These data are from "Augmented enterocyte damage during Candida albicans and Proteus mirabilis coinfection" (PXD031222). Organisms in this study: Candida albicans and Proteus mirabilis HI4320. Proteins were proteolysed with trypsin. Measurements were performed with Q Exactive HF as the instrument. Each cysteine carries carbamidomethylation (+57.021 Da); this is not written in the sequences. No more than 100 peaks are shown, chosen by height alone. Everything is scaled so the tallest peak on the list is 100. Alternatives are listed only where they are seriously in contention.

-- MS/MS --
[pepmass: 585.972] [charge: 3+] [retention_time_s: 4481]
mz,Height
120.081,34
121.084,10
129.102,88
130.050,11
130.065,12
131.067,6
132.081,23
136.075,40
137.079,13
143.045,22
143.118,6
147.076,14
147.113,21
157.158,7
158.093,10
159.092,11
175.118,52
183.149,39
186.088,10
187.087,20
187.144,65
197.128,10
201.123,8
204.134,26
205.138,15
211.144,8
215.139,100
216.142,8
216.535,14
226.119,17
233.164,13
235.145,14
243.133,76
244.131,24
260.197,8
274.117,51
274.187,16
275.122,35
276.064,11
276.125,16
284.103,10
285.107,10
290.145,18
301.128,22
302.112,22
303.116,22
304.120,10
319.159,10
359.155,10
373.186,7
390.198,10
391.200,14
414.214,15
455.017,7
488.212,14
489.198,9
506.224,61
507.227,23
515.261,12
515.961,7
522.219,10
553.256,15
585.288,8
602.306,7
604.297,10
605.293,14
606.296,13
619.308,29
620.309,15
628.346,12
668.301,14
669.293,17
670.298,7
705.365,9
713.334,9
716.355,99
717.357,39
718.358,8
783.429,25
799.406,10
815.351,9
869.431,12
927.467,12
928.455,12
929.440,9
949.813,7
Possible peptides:
  TIYHLGNQLPISEDR: 0.99
Modifications: none; Molecular formula: C77H122N22O25; Bonds covered: 10 of 14; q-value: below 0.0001; Organism: Proteus mirabilis; Measured neutral mass: 1754.894 Da
Interpreted peaks: 136.075 = immonium Y; 158.093 = y1-NH3; 175.118 = y1; 187.144 = a2; 197.128 = b2-H2O; 215.139 = b2; 216.142 = b2 M+1; 290.145 = y2; 391.200 = b7-H2O++; 414.214 = internal IYH; 488.212 = y4-H2O; 489.198 = y4-NH3; 506.224 = y4; 507.227 = y4 M+1; 515.261 = b4; 619.308 = y5; 620.309 = y5 M+1; 628.346 = b5; 716.355 = y6; 717.357 = y6 M+1; 718.358 = y6 M+2; 799.406 = b7; 927.467 = b8